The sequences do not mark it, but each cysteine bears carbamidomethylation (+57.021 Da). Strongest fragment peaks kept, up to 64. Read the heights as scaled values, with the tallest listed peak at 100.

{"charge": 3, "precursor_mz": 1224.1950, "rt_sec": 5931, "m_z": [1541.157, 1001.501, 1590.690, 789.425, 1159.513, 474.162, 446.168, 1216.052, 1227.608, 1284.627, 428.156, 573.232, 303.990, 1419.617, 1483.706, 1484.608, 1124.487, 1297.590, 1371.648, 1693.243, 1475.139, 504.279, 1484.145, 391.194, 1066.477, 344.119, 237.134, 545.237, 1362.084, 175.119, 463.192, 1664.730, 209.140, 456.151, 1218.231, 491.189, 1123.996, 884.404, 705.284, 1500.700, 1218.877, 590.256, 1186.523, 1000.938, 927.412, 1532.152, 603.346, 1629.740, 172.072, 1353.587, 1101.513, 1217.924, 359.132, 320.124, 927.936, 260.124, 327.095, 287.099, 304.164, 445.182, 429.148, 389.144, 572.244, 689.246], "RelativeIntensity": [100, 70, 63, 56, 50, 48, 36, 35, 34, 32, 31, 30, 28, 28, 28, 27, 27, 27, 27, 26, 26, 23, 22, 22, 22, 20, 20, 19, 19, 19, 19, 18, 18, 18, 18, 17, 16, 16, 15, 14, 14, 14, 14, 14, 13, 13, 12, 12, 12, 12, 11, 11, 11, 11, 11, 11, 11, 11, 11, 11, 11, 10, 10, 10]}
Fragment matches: 175.12: y1; 304.16: y2; 391.19: y3; 504.28: y4; 603.35: y5; 789.43: y6; 1001.50: y8; 1227.61: y10; 1284.63: y11; 1371.65: y12; 1500.70: y13; 1629.74: y14; 927.41: y16²⁺; 1000.94: y17²⁺; 1066.48: y18²⁺; 1124.00: y19²⁺; 1159.51: y20²⁺; 1216.05: y21²⁺; 1297.59: y22²⁺; 1362.08: y23²⁺; 1419.62: y24²⁺; 1541.16: y26²⁺; 1590.69: y27²⁺; 172.07: b2; 287.10: b3; 344.12: b4; 491.19: b5; 590.26: b6; 705.28: b7; 1353.59: y23-NH3²⁺; 1475.14: y25-NH3²⁺; 1532.15: y26-H2O²⁺; 327.10: b4-NH3; 474.16: b5-NH3; 572.24: b6-H2O; 573.23: b6-NH3; 463.19: a5; 320.12: int(DGF)
Assignment: NGDGFVDQDEYIADMFSHEESGPEPDWVLSER, confident
Chemical formula: C159H224N40O59S | Calculated monoisotopic mass: 3669.5478 Da | Intensity explained: 67% | Cleavages seen: 27 of 31 | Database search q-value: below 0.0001

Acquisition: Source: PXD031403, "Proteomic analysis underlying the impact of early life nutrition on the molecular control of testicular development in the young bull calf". The sample originates from Bos taurus. The proteins underwent trypsin digestion. Fragment spectra were generated by HCD and measured on Q Exactive.